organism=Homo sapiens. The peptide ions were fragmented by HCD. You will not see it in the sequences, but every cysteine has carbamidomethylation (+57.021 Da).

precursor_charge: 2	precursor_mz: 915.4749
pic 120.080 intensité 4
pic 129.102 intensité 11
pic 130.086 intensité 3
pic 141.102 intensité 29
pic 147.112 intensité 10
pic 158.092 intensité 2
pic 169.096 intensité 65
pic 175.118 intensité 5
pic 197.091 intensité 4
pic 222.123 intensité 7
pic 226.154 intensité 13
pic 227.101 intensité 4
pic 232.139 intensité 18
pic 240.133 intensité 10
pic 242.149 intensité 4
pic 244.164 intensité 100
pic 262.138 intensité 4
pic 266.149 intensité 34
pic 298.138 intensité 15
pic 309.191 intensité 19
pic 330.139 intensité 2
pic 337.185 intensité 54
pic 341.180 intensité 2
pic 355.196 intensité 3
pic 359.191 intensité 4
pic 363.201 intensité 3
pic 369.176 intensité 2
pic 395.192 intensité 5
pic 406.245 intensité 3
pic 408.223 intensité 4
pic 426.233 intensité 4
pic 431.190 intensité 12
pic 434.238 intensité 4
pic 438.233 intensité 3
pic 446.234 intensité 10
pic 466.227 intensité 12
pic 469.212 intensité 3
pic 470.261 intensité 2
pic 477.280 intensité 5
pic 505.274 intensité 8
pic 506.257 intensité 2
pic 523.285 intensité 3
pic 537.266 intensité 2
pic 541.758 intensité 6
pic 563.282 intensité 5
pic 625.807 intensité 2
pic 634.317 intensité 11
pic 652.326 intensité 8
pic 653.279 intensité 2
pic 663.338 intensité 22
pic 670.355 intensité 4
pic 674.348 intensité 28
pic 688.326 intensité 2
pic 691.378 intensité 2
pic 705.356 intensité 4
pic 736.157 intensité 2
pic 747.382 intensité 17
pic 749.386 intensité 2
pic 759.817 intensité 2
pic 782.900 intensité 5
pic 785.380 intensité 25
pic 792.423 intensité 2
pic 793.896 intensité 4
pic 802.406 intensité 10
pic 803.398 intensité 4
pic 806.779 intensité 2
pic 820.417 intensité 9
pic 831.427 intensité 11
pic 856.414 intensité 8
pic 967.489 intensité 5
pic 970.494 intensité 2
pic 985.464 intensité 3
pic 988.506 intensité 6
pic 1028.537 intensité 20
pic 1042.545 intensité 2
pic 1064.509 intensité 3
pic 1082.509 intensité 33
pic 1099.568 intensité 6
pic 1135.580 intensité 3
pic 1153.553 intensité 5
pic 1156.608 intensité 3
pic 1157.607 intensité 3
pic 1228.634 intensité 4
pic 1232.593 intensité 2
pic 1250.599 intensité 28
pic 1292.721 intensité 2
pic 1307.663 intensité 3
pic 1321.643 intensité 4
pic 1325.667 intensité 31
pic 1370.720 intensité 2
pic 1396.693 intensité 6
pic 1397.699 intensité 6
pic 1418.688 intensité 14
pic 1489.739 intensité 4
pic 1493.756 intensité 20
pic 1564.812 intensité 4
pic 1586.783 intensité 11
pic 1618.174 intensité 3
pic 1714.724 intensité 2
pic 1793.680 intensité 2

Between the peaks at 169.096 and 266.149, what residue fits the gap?
Gap: 97.053 | Match: proline (P) | Residue mass: 97.053

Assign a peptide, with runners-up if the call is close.
  PAPAPAPEAPKEPAFDPK [near certain]

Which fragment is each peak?
120.080 (immonium F), 129.102 (y1-H2O+), 130.086 (y1-NH3+), 141.102 (a2+), 147.112 (y1+), 169.096 (b2+), 226.154 (y2-H2O+), 227.101 (PE internal), 240.133 (APA internal), 244.164 (y2+), 266.149 (b3+), 298.138 (APE internal), 309.191 (a4+), 337.185 (b4+), 341.180 (y3-H2O+), 355.196 (PKE internal), 359.191 (y3+), 369.176 (APEA internal), 395.192 (PAPE internal), 406.245 (a5+), 426.233 (EAPK internal), 431.190 (PAFD internal), 434.238 (b5+), 466.227 (PAPEA internal), 477.280 (a6+), 505.274 (b6+), 506.257 (y4+), 523.285 (PEAPK internal), 563.282 (PAPAPE internal), 652.326 (PEAPKE internal), 663.338 (y12++), 670.355 (PKEPAF internal), 674.348 (y6+), 747.382 (y14++), 782.900 (y15++), 785.380 (y7-H2O+), 793.896 (b16++), 802.406 (b9+), 803.398 (y7+), 831.427 (y16++), 1028.537 (y9+), 1099.568 (y10+), 1307.663 (b14-NH3+), 1325.667 (y12+), 1396.693 (y13+), 1397.699 (y13+ isotope), 1493.756 (y14+), 1586.783 (b16+)

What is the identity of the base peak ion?
Ion y2+ is the peak at m/z 244.164: the last 2 residues (PK), charge 1+.

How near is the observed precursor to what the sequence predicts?
The calculated value is m/z 915.4753, and the resulting error is -0.4 ppm.

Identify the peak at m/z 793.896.
Assignment for m/z 793.896: b16++, i.e. the first 16 residues (PAPAPAPEAPKEPAFD), charge 2+.

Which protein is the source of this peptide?
Myosin light chain 4 (MYL4, P12829), residues 25 to 42.